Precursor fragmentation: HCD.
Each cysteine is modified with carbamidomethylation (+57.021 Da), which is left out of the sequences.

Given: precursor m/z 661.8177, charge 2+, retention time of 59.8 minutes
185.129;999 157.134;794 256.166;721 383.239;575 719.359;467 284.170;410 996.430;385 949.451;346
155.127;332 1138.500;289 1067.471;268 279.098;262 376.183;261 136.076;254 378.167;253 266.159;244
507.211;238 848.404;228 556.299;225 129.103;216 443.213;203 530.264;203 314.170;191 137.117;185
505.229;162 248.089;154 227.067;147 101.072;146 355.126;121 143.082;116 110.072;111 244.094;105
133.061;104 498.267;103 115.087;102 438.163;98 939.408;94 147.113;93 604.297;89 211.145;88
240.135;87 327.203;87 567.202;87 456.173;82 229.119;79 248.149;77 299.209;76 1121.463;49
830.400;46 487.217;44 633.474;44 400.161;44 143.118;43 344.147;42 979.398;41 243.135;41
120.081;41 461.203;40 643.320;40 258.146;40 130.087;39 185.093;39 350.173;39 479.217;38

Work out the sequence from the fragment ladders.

The neutral mass of the precursor (m/z 661.8177, 2+) is 1321.621 Da.

Beginning at water plus a proton (19.018), read the y ions from the C-terminus:
y1 133.061: +114.043 = N
y2 248.089: +115.028 = tentatively D
y3 376.183: +128.094 = K
y4 505.229: +129.046 = E
y5 604.297: +99.068 = V
y 939.408: +335.111 = a stretch that the mass alone does not identify
y 996.430: +57.022 = G
y 1067.471: +71.041 = A
y 1138.500: +71.029 = A
How far from the last y ion to MH+? 184.13 = possibly A + L/I (order not shown)

Series: b; read from: N-terminus; start: a proton (1.007):
b2 185.129: +184.122 = possibly A + L/I (order not shown)
b3 256.166: +71.037 = A
b4 327.203: +71.037 = A

What the steps support is {184.122}AAG{335.111}VEK{115.028}N; they leave the rest open.

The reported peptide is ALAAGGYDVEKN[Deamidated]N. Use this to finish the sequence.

184.122 Da is AL, whose residues add up to 184.121.
335.111 Da is GYD, whose residues add up to 335.112.
115.028 Da is N[Deamidated], whose residues add up to 115.027.
Whole peptide: calculated 1321.615 Da, measured 1321.621.

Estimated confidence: high
Lower-ranked matches: ALAAGGYDVEKNN[Deamidated] [very low]
Interpreted peaks (top candidate):
185.13	b2
157.13	a2
256.17	b3
996.43	y9
1138.50	y11
1067.47	y10
279.10	int YD
376.18	y3
136.08	imm Y
378.17	int YDV
507.21	int YDVE
505.23	y4
248.09	y2
143.08	int AA
133.06	y1
115.09	int AA-CO
939.41	y8
604.30	y5
240.14	int EK-H2O
327.20	b4
229.12	int VE
299.21	a4
487.22	y4-H2O
344.15	int DVE
979.40	y9-NH3
461.20	y8-H2O++
258.15	int EK